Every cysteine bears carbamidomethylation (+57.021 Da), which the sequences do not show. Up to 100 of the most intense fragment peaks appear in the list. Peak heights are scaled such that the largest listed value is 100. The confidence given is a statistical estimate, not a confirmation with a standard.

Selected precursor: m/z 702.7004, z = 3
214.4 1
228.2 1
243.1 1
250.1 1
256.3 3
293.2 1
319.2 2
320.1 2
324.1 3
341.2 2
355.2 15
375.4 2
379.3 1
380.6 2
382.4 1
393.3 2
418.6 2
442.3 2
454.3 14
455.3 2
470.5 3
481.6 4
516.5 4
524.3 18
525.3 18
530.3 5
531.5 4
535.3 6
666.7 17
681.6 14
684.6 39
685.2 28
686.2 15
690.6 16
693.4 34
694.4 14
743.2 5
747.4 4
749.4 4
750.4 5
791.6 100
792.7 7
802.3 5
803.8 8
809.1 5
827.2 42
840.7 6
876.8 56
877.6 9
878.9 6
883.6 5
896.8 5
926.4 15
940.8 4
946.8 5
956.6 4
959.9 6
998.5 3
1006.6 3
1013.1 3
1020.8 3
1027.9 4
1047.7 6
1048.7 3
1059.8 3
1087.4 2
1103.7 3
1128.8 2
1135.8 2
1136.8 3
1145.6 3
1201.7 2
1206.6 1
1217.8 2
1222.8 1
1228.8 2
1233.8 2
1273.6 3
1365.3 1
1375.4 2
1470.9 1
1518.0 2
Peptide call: [Acetyl]-AAAVVAPPNPEPNQAIYDVK (confidence 99%)
Elemental formula: C95H148N24O30; Calculated monoisotopic mass: 2105.0793 Da; Bonds covered: 9 of 19; Order not shown by the fragments: A1-A3, P8-N9, P10-E11, P12-A15, Y17-K20
Annotated peaks: 791.6 is y14^2 | 876.8 is y16^2 | 827.2 is y15^2 | 685.2 is y12-H2O^2 | 524.3 is y4 | 355.2 is b4 | 926.4 is y17^2 | 454.3 is b5 | 1047.7 is y9 | 530.3 is b11^2 | 743.2 is y13^2 | 256.3 is b3 | 1273.6 is y11 | 1048.7 is y9+i | 455.3 is b5+i | 319.2 is y5^2

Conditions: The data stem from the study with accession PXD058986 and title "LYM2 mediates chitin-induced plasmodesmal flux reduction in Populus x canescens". Sample species: Populus tremula x Populus alba. Experimental condition: strain: INRA 717-1B4; material: leaf; extract: chitin bead affinity pull-down, SDS-PAGE gel slice in-gel tryptic digest. The protease used was trypsin. Instrument = LTQ Orbitrap Velos. Fragment masses are of low resolution, good to about 0.5 m/z.